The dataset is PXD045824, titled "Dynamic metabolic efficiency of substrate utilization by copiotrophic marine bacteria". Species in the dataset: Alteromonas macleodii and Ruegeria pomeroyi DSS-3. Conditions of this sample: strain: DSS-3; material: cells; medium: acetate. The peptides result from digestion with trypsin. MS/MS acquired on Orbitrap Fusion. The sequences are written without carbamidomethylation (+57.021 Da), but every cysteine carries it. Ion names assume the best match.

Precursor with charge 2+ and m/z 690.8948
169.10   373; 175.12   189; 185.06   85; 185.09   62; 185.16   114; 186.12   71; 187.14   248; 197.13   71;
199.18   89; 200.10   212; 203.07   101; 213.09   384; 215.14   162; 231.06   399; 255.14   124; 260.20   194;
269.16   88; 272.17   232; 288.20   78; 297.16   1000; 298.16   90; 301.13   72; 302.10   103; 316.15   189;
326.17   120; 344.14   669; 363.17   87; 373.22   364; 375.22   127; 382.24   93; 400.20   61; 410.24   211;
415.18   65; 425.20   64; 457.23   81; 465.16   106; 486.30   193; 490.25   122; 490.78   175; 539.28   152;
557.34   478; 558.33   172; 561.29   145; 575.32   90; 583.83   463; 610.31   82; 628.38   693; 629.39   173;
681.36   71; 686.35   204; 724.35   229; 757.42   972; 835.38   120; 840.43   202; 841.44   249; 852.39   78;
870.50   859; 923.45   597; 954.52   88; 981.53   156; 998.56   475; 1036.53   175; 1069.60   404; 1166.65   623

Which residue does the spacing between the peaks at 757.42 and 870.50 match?
Observed 113.08, residue mass 113.08, matched to leucine or isoleucine (L/I).

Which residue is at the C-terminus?
R = arginine.

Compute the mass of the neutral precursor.
1379.775 Da. Working: subtract the proton mass 1.00728 from the m/z, then multiply by 2.

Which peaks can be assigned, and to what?
* 297.16 = internal-PAQ
* 757.42 = y7
* 870.50 = y8
* 628.38 = y6
* 1166.65 = y11
* 557.34 = y5
* 998.56 = y9
* 583.83 = y11^2
* 1069.60 = y10
* 169.10 = internal-PA
* 373.22 = y3
* 187.14 = a2
* 272.17 = y2
* 200.10 = internal-AQ
* 410.24 = internal-PAQL
* 486.30 = y4
* 175.12 = y1
* 490.78 = y9-H2O^2
* 215.14 = b2
* 981.53 = y9-NH3
* 539.28 = internal-PAQLE
* 255.14 = y2-NH3
* 575.32 = y11-NH3^2
* 610.31 = internal-PAQLEA
* 197.13 = b2-H2O

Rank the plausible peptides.
LTPAQLEAAITPR
How sure: secure
Not ruled out: none in contention
Apparently also in the isolation window: DDLIAQYADDLK (2+, m/z 690.34): b2 231.06, y2 260.20, b3 344.14, y3 375.22, b4 457.23, y4 490.25, y5 561.29, y6 724.35, y8 923.45, y9 1036.53